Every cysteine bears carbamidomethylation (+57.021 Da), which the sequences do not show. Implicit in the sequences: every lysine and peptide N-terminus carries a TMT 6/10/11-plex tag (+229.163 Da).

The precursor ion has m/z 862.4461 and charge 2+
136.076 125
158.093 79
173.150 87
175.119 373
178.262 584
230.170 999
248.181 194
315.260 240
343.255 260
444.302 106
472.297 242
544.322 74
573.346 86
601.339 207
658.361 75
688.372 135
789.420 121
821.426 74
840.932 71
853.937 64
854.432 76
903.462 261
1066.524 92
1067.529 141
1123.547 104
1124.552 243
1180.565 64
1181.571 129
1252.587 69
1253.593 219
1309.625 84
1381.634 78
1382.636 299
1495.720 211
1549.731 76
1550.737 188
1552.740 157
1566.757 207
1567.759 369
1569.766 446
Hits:
  LEESTNYNQQLR, 99%
Modifications: only the fixed ones
Chemical formula: C70[13C]4H119N20[15N]O26
Monoisotopic mass: 1722.8740 Da
Share of listed intensity explained: 52%
Residues the ladder does not order: Q9-L11
Explained peaks: cleaved tag at 230.170, y(1) at 175.119, b(6) at 903.462, b(1) at 343.255, b(2) at 472.297, a(1) at 315.260, b(3) at 601.339, b(4) at 688.372, immonium Y at 136.076, b(5) at 789.420, a(2) at 444.302, y(9) at 1123.547, b(7) at 1066.524, a(3) at 573.346, y(1)-NH3 at 158.093, y(11) at 1381.634, precursor-NH3²⁺ iso1 at 854.432, y(5) at 658.361, y(4) at 544.322, y(6) at 821.426, y(10) at 1252.587, b(8) at 1180.565, precursor-NH3²⁺ at 853.937

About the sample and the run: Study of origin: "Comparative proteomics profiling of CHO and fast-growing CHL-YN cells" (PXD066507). Species: Cricetulus griseus. Recorded for this sample: tmt channels: CHO-K1-IgG cells, CHL-YN-IgG cells, lung tissue (triplicates); fraction: 24. Digestion enzyme: trypsin. Acquired on Orbitrap Fusion Lumos with HCD.